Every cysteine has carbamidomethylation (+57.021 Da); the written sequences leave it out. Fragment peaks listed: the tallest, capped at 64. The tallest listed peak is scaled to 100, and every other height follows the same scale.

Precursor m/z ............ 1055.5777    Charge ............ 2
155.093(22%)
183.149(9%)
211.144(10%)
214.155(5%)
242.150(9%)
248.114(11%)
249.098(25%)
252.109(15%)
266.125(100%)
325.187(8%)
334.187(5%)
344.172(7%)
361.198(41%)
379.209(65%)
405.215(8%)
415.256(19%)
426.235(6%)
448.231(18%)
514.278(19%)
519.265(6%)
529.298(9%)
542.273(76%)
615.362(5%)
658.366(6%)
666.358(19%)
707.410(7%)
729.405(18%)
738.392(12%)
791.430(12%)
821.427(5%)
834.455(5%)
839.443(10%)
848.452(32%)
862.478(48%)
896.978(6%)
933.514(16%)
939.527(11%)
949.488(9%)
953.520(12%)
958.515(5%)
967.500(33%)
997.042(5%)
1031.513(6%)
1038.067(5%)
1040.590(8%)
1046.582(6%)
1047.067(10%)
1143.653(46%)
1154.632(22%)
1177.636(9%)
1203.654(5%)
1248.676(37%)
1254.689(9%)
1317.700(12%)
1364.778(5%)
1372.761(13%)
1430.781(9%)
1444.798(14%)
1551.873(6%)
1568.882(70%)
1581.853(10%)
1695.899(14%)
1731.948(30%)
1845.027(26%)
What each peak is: [(266.125, "b2"), (542.273, "b4"), (1568.882, "y15"), (379.209, "b3"), (862.478, "y8"), (1143.653, "y11"), (361.198, "b3-H2O"), (1248.676, "b11"), (967.500, "b8"), (848.452, "b15++"), (1731.948, "y16"), (1845.027, "y17"), (249.098, "b2-NH3"), (666.358, "y6"), (514.278, "a4"), (415.256, "y4"), (448.231, "internal-PVHN"), (933.514, "y9"), (252.109, "internal-HN"), (1444.798, "b13"), (1695.899, "b15"), (1372.761, "y13"), (738.392, "b6"), (791.430, "b14++"), (953.520, "b17++"), (248.114, "b2-H2O"), (1581.853, "b14"), (839.443, "b7"), (211.144, "internal-PL"), (1047.067, "parent-NH3++"), (1254.689, "y12-NH3"), (949.488, "b8-H2O"), (183.149, "internal-PL-CO"), (1177.636, "b10"), (529.298, "y5"), (242.150, "internal-QI"), (405.215, "internal-QIY"), (325.187, "internal-NPI"), (658.366, "internal-PVHNPI"), (426.235, "internal-PVTQ"), (896.978, "b16++"), (615.362, "internal-PLAPVH"), (334.187, "internal-PVH"), (821.427, "b7-H2O"), (997.042, "b18++"), (214.155, "internal-QI-CO")]
Call: HQIYPVTQPLAPVHNPISV - almost certain, 99%
Mods: none
Formula: C98H152N26O26
Calculated monoisotopic mass: 2109.1371 Da
Error: +1.8 ppm
Matched intensity: 86%
Bond coverage: 14 of 18
Protein match: Beta-casein (CSN2, P05814)
Organism: Homo sapiens
Order not shown by the fragments: H1-Q2, P5-V6, P9-L10, P12-V13

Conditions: Source organism: Homo sapiens. Sample details: material: breast milk. For these spectra the fragmentation method was HCD.